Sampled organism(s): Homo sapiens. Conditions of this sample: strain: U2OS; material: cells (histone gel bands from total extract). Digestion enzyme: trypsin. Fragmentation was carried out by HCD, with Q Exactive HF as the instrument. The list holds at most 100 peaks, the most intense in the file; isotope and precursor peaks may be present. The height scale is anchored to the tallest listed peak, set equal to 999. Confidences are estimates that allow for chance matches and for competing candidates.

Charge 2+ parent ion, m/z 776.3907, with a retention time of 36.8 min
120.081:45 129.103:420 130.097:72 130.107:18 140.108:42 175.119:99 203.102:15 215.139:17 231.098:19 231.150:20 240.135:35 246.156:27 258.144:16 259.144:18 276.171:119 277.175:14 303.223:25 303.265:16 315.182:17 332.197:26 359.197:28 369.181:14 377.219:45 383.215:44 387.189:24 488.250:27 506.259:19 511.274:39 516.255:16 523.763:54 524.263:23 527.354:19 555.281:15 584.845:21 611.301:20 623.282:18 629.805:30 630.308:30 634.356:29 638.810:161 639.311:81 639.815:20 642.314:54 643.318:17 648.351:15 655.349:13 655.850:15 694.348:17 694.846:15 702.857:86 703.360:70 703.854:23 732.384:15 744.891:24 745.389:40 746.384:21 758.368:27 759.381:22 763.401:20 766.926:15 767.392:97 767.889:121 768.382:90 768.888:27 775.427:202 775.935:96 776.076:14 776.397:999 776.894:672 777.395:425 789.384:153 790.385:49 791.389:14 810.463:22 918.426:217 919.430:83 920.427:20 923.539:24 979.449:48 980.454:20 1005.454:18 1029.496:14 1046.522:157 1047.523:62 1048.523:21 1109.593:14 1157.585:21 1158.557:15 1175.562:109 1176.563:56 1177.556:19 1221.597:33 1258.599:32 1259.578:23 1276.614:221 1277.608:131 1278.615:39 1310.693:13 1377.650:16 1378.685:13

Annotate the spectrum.
mz,ion
175.119,y_1
246.156,y_2
383.215,y_3
511.274,y_4
642.314,y_5
789.384,y_6
918.426,y_7
1046.522,y_8
523.763,y_8(2+)
1175.562,y_9
1276.614,y_10
638.810,y_10(2+)
702.857,y_11(2+)
276.171,b_2
377.219,b_3
506.259,b_4
634.356,b_5
763.401,b_6
1029.496,y_8-17
1258.599,y_10-18
1259.578,y_10-17
629.805,y_10-18(2+)
694.348,y_11-17(2+)
259.144,b_2-17
488.250,b_4-18
745.389,b_6-18
767.392,precursor-18(2+)
203.102,TE-28 internal
231.098,TE internal
240.135,EK-18 internal
258.144,EK internal
387.189,EKE internal
120.081,imm F
277.175,b_2 13C
524.263,y_8(2+) 13C
630.308,y_10-18(2+) 13C
639.311,y_10(2+) 13C
639.815,y_10(2+) 13C2
643.318,y_5 13C
694.846,y_11-17(2+) 13C
703.360,y_11(2+) 13C
767.889,precursor-18(2+) 13C
790.385,y_6 13C
791.389,y_6 13C2
919.430,y_7 13C
920.427,y_7 13C2
1047.523,y_8 13C
1048.523,y_8 13C2
1176.563,y_9 13C
1177.556,y_9 13C2
1277.608,y_10 13C
1278.615,y_10 13C2

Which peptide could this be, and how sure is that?
FKTEKEFMQHAR [high, 99%]

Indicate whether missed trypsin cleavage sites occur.
2 altogether: after K2 and K5.

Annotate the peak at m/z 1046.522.
The peak at m/z 1046.522 is y_8: the last 8 residues (KEFMQHAR), charge 1+.

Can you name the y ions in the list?
y1, y2, y3, y4, y5, y6, y7, y8, y9, y10 and y11.